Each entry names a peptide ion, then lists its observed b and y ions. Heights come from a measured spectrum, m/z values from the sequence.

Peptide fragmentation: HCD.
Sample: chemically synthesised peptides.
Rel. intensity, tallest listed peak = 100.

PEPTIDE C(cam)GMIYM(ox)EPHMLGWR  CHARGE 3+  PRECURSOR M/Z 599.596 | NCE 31
1172.53:6 y9
1025.50:19 y8
896.46:78 y7
799.40:8 y6
790.36:23 y12++
724.84:40 y11++
668.30:100 y10++
662.34:28 y5
586.77:23 y9++
531.30:25 y4
448.73:30 y7++
418.22:23 y3
400.21:6 y6++
349.10:94 b3
218.06:84 b2
175.12:39 y1

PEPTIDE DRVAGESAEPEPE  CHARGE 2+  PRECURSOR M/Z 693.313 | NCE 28
1141.51:35 b11
1015.42:1 y10
1012.47:1 b10
944.38:1 y9
915.42:25 b9
786.37:3 b8
715.34:1 b7
628.30:3 b6
619.79:1 b12++
600.25:1 y5
571.26:1 b11++
506.74:1 b10++
499.26:1 b5
471.21:14 y4
458.21:1 b9++
442.24:1 b4
393.69:1 b8++
374.16:1 y3
371.20:1 b3
358.17:1 b7++
272.14:1 b2
245.11:100 y2
148.06:1 y1

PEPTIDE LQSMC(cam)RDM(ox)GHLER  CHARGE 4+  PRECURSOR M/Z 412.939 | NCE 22
704.30:1 y11++
660.78:2 y10++
611.33:1 y5
595.26:6 y9++
515.25:1 y8++
512.56:20 y12+++
469.87:100 y11+++
449.20:3 b11+++
440.86:4 y10+++
437.20:1 y7++
417.25:3 y3
411.50:1 b10+++
397.18:3 y9+++
379.68:3 y6++
329.18:1 b3
306.17:1 y5++
304.16:1 y2
277.66:1 y4++
242.15:9 b2
175.12:1 y1

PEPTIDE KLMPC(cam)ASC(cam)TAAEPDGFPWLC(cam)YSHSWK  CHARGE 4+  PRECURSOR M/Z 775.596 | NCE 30
1363.63:65 y10
1191.53:10 b11
1120.49:11 b10
1080.49:27 y8
1049.46:12 b9
990.44:13 y16++
967.41:26 y7
948.41:13 b8
890.40:100 y14++
841.87:6 y13++
807.38:14 y6
788.38:16 b7
784.36:15 y12++
755.85:6 y11++
701.35:14 b6
682.32:61 y10++
644.32:12 y5
630.31:12 b5
596.27:11 b11++
593.94:18 y14+++
557.28:4 y4
484.21:4 y7++
420.22:14 y3
373.23:37 b3
333.19:4 y2
147.11:6 y1

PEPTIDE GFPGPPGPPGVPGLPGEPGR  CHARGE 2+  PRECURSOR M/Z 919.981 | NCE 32
1634.86:1 y18
1537.81:5 y17
1510.77:1 b17
1480.79:3 y16
1383.74:20 y15
1324.70:1 b15
1286.69:8 y14
1229.66:15 y13
1227.65:1 b14
1132.61:8 y12
1114.57:1 b13
1035.56:3 y11
978.54:2 y10
960.49:3 b11
891.47:1 y19++
879.47:38 y9
861.43:1 b10
817.94:28 y18++
804.40:1 b9
782.42:1 y8
769.41:9 y17++
740.90:100 y16++
725.39:1 y7
707.35:1 b8
692.37:6 y15++
643.85:2 y14++
615.34:13 y13++
612.31:24 y6
610.30:3 b7
566.81:1 y12++
553.28:1 b6
515.26:1 y5
458.24:1 y4
456.22:3 b5
359.17:2 b4
329.19:20 y3
302.15:1 b3
232.14:1 y2
205.10:1 b2
175.12:2 y1

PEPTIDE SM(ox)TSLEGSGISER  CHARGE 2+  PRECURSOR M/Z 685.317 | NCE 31
1135.56:80 y11
1034.51:47 y10
947.48:44 y9
834.40:93 y8
705.35:100 y7
665.28:8 b6
648.33:19 y6
561.30:26 y5
536.24:8 b5
504.28:6 y4
423.15:12 b4
391.19:30 y3
336.12:29 b3
304.16:7 y2
235.07:82 b2
175.12:17 y1

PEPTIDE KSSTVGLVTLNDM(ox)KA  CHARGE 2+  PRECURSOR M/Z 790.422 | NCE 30
1451.74:11 y14
1364.71:9 y13
1362.69:8 b13
1277.68:5 y12
1215.66:44 b12
1176.63:17 y11
1100.63:15 b11
1077.56:75 y10
1020.54:12 y9
986.59:26 b10
907.46:50 y8
873.50:30 b9
808.39:76 y7
772.46:100 b8
745.90:5 b14++
726.37:9 y14++
707.34:32 y6
673.39:72 b7
608.33:12 b12++
594.26:51 y5
560.30:17 b6
503.28:60 b5
480.21:25 y4
437.26:4 b9++
404.21:18 b4
365.19:94 y3
337.20:3 b7++
303.17:16 b3
218.15:81 y2
216.13:30 b2

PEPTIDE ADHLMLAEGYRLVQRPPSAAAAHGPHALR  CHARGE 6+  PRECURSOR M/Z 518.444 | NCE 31
787.43:10 y7
785.42:12 y22+++
752.38:8 b7
726.38:22 b20+++
702.70:30 b19+++
681.34:24 b6
679.02:14 b18+++
676.86:19 y14++
650.37:100 y6
628.34:18 y13++
593.35:52 y5
585.31:30 b15+++
579.81:7 y12++
568.25:51 b5
546.30:8 y16+++
536.29:10 y11++
533.28:6 b14+++
500.78:18 y10++
496.30:11 y4
465.26:43 y9++
437.21:52 b4
429.74:26 y8++
394.22:79 y7++
359.24:32 y3
334.19:12 y10+++
325.69:51 y6++
324.13:62 b3
310.51:12 y9+++
297.18:12 y5++
288.20:21 y2
263.15:11 y7+++
248.65:10 y4++
219.11:6 b4++
187.07:12 b2
175.12:37 y1